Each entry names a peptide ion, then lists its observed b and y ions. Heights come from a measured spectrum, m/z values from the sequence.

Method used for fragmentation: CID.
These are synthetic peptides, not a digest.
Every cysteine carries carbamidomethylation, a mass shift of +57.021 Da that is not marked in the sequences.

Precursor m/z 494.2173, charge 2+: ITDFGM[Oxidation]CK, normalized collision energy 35
215.139	24	b2
307.143	3	y2
330.166	8	b3
387.151	3	y6^2
437.675	8	y7^2
454.179	3	y3
477.234	7	b4
511.200	23	y4
534.256	2	b5
658.269	23	y5
681.291	1	b6
773.296	100	y6
841.322	2	b7
874.343	22	y7

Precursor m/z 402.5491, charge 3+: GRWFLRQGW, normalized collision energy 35
205.097	24	y1
214.130	3	b2
262.119	14	y2
273.643	2	y4^2
274.142	5	b4^2
330.684	57	b5^2
390.177	19	y3
408.735	42	b6^2
472.764	36	b7^2
496.759	2	y7^2
501.275	100	b8^2
546.278	50	y4
547.278	35	b4
659.362	12	y5
660.362	8	b5

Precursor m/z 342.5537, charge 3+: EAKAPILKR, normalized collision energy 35
175.119	21	y1
201.087	9	b2
208.653	32	y3^2
303.214	56	y2
305.682	3	b6^2
313.721	29	y5^2
329.182	6	b3
349.240	59	y6^2
413.287	97	y7^2
416.298	100	y3
426.271	21	b8^2
448.806	18	y8^2
497.272	6	b5
529.382	6	y4
610.356	6	b6

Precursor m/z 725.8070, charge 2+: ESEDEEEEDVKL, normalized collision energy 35
260.197	79	y2
346.124	3	b3
359.265	17	y3
461.151	5	b4
474.292	40	y4
495.735	2	y8^2
553.248	3	y9^2
590.194	8	b5
603.335	43	y5
617.770	5	y10^2
660.260	14	b11^2
661.286	7	y11^2
732.377	26	y6
848.279	10	b7
861.420	56	y7
977.322	13	b8
990.463	23	y8
1092.349	23	b9
1105.490	28	y9
1191.417	100	b10
1234.532	9	y10
1319.512	3	b11
1321.564	1	y11